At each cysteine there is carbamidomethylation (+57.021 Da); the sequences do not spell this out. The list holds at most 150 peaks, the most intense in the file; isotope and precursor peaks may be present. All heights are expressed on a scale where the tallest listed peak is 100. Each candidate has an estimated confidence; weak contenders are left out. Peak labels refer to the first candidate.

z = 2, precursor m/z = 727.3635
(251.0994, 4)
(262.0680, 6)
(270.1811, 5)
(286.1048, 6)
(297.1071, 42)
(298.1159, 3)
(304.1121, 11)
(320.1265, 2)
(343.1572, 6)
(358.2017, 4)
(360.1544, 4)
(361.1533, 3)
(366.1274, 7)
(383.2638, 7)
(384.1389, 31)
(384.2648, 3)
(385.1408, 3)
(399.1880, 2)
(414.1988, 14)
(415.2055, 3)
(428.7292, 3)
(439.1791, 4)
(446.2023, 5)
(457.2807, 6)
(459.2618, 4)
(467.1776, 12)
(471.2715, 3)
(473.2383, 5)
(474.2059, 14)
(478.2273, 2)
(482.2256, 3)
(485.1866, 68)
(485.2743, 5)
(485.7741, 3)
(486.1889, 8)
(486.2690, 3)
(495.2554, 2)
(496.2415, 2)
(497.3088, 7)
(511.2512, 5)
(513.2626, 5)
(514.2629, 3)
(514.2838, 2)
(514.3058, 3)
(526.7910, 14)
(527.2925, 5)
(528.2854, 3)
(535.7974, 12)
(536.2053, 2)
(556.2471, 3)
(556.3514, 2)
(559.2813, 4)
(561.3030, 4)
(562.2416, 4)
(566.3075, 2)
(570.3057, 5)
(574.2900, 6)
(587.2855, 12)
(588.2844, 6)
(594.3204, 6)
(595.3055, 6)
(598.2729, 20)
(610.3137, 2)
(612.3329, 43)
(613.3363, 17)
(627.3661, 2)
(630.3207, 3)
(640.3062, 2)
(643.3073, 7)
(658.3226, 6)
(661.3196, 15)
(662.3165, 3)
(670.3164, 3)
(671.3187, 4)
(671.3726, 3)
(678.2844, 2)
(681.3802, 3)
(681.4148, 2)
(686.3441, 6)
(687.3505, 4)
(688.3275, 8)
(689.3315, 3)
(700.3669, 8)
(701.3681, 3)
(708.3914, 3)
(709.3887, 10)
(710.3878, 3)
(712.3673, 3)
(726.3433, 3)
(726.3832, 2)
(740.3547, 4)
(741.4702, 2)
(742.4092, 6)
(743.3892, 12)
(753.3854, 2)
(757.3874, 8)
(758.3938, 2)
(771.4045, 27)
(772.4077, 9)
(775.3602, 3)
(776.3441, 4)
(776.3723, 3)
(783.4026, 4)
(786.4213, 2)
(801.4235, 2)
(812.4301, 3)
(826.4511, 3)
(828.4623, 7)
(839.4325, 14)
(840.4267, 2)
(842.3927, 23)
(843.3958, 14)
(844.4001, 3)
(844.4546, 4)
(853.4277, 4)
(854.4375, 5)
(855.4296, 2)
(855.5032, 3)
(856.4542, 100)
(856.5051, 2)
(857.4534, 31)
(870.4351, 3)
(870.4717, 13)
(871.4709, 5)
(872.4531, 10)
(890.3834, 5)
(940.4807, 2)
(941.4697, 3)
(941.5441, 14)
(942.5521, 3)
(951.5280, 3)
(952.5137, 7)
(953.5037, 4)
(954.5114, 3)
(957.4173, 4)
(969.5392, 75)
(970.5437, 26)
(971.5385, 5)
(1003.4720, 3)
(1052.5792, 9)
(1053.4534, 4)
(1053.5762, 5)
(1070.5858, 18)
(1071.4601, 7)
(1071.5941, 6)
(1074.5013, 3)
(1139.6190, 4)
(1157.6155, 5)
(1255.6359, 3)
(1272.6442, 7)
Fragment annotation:
ion	m/z
b3	270.18
int. TSD-18	286.10
y2	297.11
int. TSD	304.11
int. DPF	360.15
y3-18	366.13
b4	383.26
y3	384.14
b4 M+1	384.26
y3 M+1	385.14
int. AIND	414.20
int. AIND M+1	415.21
int. PFIT	459.26
y4-18	467.18
int. DPFI	473.24
y4	485.19
y4 M+1	486.19
b5	497.31
b6-18	594.32
b6-17	595.31
y5	598.27
b6	612.33
b6 M+1	613.34
int. PFITSD	661.32
b7	709.39
b7 M+1	710.39
a8	828.46
b8-17	839.43
y7	842.39
y7 M+1	843.40
y7 M+2	844.40
b8	856.45
b8 M+1	857.45
a9	941.54
a9 M+1	942.55
b9-18	951.53
b9-17	952.51
y8	957.42
b9	969.54
b9 M+1	970.54
b9 M+2	971.54
b10-18	1052.58
y9-18	1053.45
b10-18 M+1	1053.58
b10	1070.59
y9	1071.46
b10 M+1	1071.59
b11	1157.62
b12	1272.64
ID: VVAINDPFITSDY
Probability correct: 99%
Close rivals: nothing close
Calculated monoisotopic mass: 1452.7137 Da
Error: -0.8 ppm
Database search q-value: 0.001
Protein's organism: Pichia kluyveri
Neutral mass: 1452.712 Da

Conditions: Organisms in this study: Pichia kudriavzevii and Pichia kluyveri. Recorded for this sample: material: cells from culture; treatment: mono-culture. Protein digestion was performed with trypsin. The experiment used timsTOF Pro as its mass spectrometer.